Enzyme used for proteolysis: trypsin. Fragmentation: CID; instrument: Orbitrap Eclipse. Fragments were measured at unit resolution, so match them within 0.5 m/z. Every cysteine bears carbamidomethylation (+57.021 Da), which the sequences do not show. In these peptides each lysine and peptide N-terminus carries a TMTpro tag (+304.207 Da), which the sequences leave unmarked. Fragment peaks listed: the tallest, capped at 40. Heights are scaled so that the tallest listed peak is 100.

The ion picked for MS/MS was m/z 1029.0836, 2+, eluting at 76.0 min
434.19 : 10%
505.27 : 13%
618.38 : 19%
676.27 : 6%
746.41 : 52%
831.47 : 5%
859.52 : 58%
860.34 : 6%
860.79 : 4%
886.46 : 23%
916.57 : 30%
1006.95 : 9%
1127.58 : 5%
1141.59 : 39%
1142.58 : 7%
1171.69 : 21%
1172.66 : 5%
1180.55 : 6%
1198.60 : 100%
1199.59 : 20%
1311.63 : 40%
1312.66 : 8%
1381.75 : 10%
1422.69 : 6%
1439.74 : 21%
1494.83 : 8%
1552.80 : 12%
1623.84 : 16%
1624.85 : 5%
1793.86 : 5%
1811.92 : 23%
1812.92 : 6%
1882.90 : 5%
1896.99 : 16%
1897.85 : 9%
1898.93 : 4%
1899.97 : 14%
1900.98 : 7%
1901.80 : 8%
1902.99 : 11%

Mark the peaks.
y6 = 676.27 | y8 +PI = 886.46 | y11 +PGT = 1141.59 | y12 +G = 1198.60 | y13 +I = 1311.63 | y14 +Q = 1439.74 | y15 +L = 1552.80 | y16 +A = 1623.84 | b1 +E = 434.19 | b2 +A = 505.27 | b3 +L = 618.38 | b4 +Q = 746.41 | b5 +I = 859.52 | b6 +G = 916.57 | b9 +PGT = 1171.69 | b11 +PI = 1381.75 | b12 +I = 1494.83 | b15 +TTD = 1811.92 | b16 +A = 1882.90 | y12-H2O = 1180.55 | y14-NH3 = 1422.69 | b15-H2O = 1793.86 | a5 = 831.47 | b5 isotope = 860.34 | y11 isotope = 1142.58 | b9 isotope = 1172.66 | y12 isotope = 1199.59 | y13 isotope = 1312.66 | y16 isotope = 1624.85 | b15 isotope = 1812.92

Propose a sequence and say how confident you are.
EALQIGPGTPIITTDAR
P(correct): 0.99

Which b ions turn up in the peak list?
b1, b2, b3, b4, b5, b6, b9, b11, b12, b15 and b16.

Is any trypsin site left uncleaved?
Zero missed sites.

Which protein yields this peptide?
ATP/GTP-binding protein (KY5_5719c, A0A291QGU1), residues 156 to 172; the same sequence is also encoded elsewhere (other genes: 1).